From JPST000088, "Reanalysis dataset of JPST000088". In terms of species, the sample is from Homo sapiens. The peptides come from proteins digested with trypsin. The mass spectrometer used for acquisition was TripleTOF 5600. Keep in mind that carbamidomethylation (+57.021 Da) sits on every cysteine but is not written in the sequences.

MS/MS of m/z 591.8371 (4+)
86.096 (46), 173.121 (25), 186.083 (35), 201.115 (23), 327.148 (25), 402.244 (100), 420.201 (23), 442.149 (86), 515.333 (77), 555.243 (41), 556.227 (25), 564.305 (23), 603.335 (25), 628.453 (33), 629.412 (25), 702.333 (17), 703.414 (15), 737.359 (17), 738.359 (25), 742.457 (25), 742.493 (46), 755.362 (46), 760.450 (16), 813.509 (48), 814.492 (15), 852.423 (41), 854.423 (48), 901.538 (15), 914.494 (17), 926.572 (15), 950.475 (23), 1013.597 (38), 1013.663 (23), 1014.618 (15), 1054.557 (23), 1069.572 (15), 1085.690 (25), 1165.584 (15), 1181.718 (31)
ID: LSLPDNDLTTLPASIANLINLR
How sure: probable
Mods: none; Molecular formula: C104H178N28O34; Calculated mass: 2363.3060 Da; Precursor mass error: +5.6 ppm; Cleavages seen: 8 of 21; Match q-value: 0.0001; Protein: Erbin (ERBIN, Q96RT1); Residues: 74-95; Organism: Homo sapiens; Order not shown by the fragments: L1-D7, L8-L11, P12-A13, N17-L18, N20-R22
Explained peaks:
402.244	y3
515.333	y4
742.457	y6
813.509	y7
926.572	y8
1013.597	y9
1181.718	y11
755.362	b7
737.359	b7-18
555.243	PDNDL internal
86.096	imm. L/I